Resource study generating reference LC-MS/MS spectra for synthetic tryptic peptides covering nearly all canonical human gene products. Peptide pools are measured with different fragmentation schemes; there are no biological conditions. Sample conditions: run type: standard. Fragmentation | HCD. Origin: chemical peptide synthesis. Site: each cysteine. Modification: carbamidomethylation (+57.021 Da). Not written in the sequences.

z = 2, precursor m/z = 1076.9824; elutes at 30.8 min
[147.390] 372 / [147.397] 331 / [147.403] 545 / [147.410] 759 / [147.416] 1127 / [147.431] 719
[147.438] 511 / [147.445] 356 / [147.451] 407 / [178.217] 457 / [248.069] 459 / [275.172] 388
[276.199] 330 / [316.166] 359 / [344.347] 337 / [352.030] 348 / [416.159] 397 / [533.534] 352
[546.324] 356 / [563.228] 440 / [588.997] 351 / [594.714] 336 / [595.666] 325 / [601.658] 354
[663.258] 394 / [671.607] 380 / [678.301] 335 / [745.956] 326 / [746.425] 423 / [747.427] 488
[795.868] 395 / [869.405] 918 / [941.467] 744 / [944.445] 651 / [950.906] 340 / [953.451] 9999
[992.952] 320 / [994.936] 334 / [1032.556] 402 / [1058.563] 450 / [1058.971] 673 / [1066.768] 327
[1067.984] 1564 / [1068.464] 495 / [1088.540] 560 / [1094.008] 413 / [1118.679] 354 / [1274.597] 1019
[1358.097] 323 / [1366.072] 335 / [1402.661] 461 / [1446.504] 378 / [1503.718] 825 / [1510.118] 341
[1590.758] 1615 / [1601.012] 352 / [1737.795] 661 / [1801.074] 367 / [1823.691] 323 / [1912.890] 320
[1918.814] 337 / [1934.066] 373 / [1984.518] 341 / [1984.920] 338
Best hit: SCPAFSTQGEFHEETGLQK
Chance of being right: 0.99
Formula: C92H137N25O33S
Theoretical neutral mass: 2151.9531 Da
Precursor error: -1.3 ppm
Precursor neutral mass: 2151.950 Da
Fragment ions: 953.451 y17++ | 1590.758 y14 | 1067.984 precursor-H2O++ | 1274.597 y11 | 869.405 y15++ | 1503.718 y13 | 941.467 y8 | 1737.795 y15 | 944.445 y17-H2O++ | 1088.540 y9 | 1068.464 precursor-NH3++ | 1402.661 y12 | 248.069 b2 | 563.228 b5 | 416.159 b4 | 795.868 y14++ | 275.172 y2 | 316.166 int(PAF) | 546.324 y5 | 994.936 b18-H2O++